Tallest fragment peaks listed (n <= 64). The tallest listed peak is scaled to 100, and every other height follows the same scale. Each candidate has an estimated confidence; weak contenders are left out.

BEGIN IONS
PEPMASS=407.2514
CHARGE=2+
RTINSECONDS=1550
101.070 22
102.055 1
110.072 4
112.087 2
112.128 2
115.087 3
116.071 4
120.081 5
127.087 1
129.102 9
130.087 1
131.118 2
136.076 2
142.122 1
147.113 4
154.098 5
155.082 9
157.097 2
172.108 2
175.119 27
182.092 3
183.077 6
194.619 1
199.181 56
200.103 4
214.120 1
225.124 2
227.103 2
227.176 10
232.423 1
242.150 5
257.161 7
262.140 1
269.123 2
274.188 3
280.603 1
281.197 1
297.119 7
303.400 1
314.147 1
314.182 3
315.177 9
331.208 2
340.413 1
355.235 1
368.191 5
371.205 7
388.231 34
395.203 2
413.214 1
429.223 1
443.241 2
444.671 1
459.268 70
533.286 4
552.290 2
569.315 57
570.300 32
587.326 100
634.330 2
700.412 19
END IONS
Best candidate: LLQAGGVR
Match probability: 99%
Next best: -
Monoisotopic mass: 812.4868 Da
Cleavages seen: 7 of 7
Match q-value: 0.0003
Source protein: V-type ATP synthase alpha chain (atpA, S6A0N7)
Residues: 584-591
Neutral mass: 812.488 Da
Order taken from the database: none
Ion assignments: 101.070 = immonium Q; 112.087 = immonium R-17; 129.102 = internal GV-28; 157.097 = internal GV; 172.108 = internal QA-28; 175.119 = y1; 194.619 = y4^2; 199.181 = a2; 200.103 = internal QA; 214.120 = internal GGV; 227.176 = b2; 242.150 = internal LQ; 257.161 = y2-17; 274.188 = y2; 314.147 = internal QAGG; 314.182 = y3-17; 331.208 = y3; 355.235 = b3; 371.205 = y4-17; 388.231 = y4; 459.268 = y5; 570.300 = y6-17; 587.326 = y6; 700.412 = y7

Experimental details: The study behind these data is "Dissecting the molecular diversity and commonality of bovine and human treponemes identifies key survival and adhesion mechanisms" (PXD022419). Sample conditions: organism: Treponema pedis; material: cell pellet. The protease here was trypsin. Mass spectrometer: Q Exactive.